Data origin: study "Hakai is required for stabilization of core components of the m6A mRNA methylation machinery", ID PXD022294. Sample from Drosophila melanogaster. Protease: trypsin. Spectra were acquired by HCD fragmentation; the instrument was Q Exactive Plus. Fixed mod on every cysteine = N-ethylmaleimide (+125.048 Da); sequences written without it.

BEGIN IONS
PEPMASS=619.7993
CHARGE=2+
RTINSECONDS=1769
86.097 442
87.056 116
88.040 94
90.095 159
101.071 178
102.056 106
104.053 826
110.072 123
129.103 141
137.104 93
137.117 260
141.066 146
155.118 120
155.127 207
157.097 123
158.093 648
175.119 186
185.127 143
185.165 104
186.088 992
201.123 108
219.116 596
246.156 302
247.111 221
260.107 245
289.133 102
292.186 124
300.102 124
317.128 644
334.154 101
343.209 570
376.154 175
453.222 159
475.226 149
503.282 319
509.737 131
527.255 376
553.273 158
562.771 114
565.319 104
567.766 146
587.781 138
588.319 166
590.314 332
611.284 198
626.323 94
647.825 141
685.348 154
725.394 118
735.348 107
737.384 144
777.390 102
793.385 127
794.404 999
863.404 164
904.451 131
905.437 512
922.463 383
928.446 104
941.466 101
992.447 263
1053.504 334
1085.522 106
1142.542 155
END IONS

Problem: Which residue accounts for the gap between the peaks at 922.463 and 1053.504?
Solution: They sit 131.041 apart, and that matches methionine (M) (residue mass 131.040).

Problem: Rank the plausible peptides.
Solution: NAMQGFSPNHK(+8), 99%

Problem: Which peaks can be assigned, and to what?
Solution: 87.056 = a1; 101.071 = imm. Q; 104.053 = imm. M; 110.072 = imm. H; 137.117 = y1-H2O; 155.127 = y1; 158.093 = a2; 186.088 = b2; 260.107 = int MQ; 289.133 = a3; 292.186 = y2; 300.102 = b3-NH3; 317.128 = b3; 453.222 = y8-NH3++; 503.282 = y4; 527.255 = y9++; 562.771 = y10++; 590.314 = y5; 611.284 = precursor-NH3++; 737.384 = y6; 794.404 = y7; 904.451 = y8-H2O; 905.437 = y8-NH3; 922.463 = y8; 1053.504 = y9

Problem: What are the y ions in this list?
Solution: y1, y2, y4, y5, y6, y7, y8, y9 and y10.

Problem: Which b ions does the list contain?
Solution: b2 and b3.